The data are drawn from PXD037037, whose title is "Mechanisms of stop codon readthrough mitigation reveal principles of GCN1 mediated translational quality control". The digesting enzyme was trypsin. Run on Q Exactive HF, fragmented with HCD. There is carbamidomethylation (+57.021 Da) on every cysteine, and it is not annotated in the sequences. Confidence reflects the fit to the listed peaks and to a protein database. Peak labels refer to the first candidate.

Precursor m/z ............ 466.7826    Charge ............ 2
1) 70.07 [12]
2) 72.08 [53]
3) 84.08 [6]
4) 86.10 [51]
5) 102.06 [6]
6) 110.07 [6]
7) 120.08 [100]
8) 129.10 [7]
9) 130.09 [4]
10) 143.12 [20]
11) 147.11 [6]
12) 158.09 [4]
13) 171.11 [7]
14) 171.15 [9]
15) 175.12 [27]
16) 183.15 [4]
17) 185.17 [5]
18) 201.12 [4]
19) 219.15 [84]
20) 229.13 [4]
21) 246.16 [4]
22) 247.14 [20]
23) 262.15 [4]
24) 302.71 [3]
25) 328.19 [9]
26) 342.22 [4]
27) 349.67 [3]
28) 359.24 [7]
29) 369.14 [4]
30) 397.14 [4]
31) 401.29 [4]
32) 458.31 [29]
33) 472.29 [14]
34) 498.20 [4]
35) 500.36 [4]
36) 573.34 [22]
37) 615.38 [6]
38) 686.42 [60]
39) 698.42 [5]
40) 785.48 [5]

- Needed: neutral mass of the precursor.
  The neutral mass is 931.551 Da, from (m/z − 1.00728) × 2.

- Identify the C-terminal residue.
  Arginine (R)

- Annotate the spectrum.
  y_1: 175.12
y_2: 246.16
y_3: 359.24
y_4: 458.31
y_5: 573.34
y_6: 686.42
y_7: 785.48
b_2: 247.14
y_1-17: 158.09
b_3-18: 342.22
a_2: 219.15
internal VLD: 328.19
immonium V: 72.08
immonium L/I: 86.10
immonium F: 120.08

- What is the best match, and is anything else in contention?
    FVLDVLAR (confidence 99%)

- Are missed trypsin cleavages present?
  None.

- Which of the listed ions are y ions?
  y1, y2, y3, y4, y5, y6 and y7.

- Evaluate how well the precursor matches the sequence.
  Using the theoretical m/z of 466.7818, one obtains an error of +1.7 ppm.